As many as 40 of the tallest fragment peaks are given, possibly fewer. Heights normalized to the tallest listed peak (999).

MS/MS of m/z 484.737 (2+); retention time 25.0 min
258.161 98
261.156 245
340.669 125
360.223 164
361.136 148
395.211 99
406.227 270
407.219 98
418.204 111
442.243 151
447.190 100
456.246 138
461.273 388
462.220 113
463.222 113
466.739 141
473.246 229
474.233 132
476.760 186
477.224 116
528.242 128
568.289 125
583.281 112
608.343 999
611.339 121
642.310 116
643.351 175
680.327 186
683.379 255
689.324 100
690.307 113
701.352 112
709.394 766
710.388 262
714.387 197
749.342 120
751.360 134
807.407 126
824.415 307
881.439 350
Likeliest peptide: SGDTFTVNK
ID confidence: 0.99
Mods: none
Formula: C41H65N11O16
Backbone bonds with an ion: 7 of 8
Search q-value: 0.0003
Neutral mass: 967.459 Da
Residues whose order the peaks leave open: N8-K9
Ions assigned:
  261.156 y(2)
  360.223 y(3)
  461.273 y(4)
  608.343 y(5)
  709.394 y(6)
  824.415 y(7)
  881.439 y(8)
  361.136 b(4)
  690.307 b(7)-H2O

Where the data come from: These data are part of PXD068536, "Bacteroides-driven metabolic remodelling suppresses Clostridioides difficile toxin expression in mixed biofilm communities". In terms of species, the sample is from Phocaeicola dorei CL02T00C15. Recorded for this sample: strain: CL02T00C15; medium: SAB+ broth. Digestion of the proteins employed trypsin. Spectra from timsTOF Pro.